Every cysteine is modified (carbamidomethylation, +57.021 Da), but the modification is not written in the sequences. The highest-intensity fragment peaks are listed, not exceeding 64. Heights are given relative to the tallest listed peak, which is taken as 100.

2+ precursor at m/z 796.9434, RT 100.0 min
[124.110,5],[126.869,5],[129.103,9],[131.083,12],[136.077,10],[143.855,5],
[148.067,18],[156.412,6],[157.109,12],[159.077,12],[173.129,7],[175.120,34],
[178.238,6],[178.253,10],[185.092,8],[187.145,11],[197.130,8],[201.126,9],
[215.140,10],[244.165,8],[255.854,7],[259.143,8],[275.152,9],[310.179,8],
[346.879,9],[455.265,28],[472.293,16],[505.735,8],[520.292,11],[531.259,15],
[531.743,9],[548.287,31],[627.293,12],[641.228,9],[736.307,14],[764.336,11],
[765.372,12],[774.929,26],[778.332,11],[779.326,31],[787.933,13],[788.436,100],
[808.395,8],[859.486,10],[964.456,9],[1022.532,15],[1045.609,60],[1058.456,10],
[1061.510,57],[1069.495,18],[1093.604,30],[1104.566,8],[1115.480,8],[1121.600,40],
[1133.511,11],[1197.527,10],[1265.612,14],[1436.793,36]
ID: RYVEPITYVPVTR [strong]
Modified residues: none; Theoretical neutral mass: 1591.8722 Da; Share of listed intensity explained: 55%; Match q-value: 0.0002; Protein match: Aspartic protease 4 (asp-4, Q21966); Residues: 258-270; Species: Caenorhabditis elegans
Peak annotations:
  788.436 parent-NH3^2+
  1045.609 y9
  1121.600 b9
  1436.793 y12
  175.120 y1
  548.287 b4
  1093.604 a9
  455.265 y4-NH3
  472.293 y4
  1022.532 b8
  531.259 b4-NH3
  787.933 parent-H2O^2+
  157.109 y1-H2O
  187.145 int(IT-CO)
  520.292 a4
  215.140 int(IT)
  136.077 Y immonium
  859.486 b7
  201.126 int(VT)
  1104.566 b9-NH3
  197.130 int(VP)
  259.143 y2-NH3
  173.129 int(VT-CO)

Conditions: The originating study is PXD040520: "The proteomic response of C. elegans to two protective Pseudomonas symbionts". Taxon: Caenorhabditis elegans. Digest: trypsin. Acquired on Orbitrap Fusion Lumos with HCD.